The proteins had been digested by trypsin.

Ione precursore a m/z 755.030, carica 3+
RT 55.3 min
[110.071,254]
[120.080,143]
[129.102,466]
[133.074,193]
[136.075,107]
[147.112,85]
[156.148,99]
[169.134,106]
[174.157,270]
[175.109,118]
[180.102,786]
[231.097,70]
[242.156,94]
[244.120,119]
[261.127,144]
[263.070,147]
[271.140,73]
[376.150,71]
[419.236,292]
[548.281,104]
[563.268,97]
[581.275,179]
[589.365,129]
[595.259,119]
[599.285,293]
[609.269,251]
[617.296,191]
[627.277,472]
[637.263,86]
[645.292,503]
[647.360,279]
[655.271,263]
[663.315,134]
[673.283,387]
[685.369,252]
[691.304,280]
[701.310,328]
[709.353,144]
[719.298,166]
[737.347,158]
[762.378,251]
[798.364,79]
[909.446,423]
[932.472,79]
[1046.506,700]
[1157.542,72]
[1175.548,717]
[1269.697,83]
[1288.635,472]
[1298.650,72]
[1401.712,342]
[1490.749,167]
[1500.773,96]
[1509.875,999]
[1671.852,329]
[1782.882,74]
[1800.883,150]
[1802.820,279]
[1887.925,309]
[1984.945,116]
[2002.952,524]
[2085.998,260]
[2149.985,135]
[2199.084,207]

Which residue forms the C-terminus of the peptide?
R, arginine.

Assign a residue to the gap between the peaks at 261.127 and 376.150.
Gap of 115.023 observed, consistent with residue mass 115.027 for aspartate (D).

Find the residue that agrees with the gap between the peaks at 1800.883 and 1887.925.
The interval measures 87.042 and matches serine (S), residue mass 87.032.

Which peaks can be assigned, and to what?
[(419.236, "y3+"), (548.281, "y4+"), (762.378, "y6+"), (909.446, "y7+"), (1046.506, "y8+"), (1175.548, "y9+"), (1288.635, "y10+"), (1401.712, "y11+"), (1500.773, "y12+"), (1671.852, "y14+"), (1800.883, "y15+"), (1887.925, "y16+"), (2002.952, "y17+"), (2149.985, "y18+"), (261.127, "b2+"), (376.150, "b3+"), (1157.542, "y9-H2O+"), (1782.882, "y15-H2O+"), (1984.945, "y17-H2O+"), (2085.998, "y18-CH4SO+"), (798.364, "b8-CH4SO+"), (271.140, "int GNV"), (110.071, "immonium H"), (120.080, "immonium F")]

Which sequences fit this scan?
IM(ox)DSEGNVLIEHFDVEPFR
Estimated confidence: confident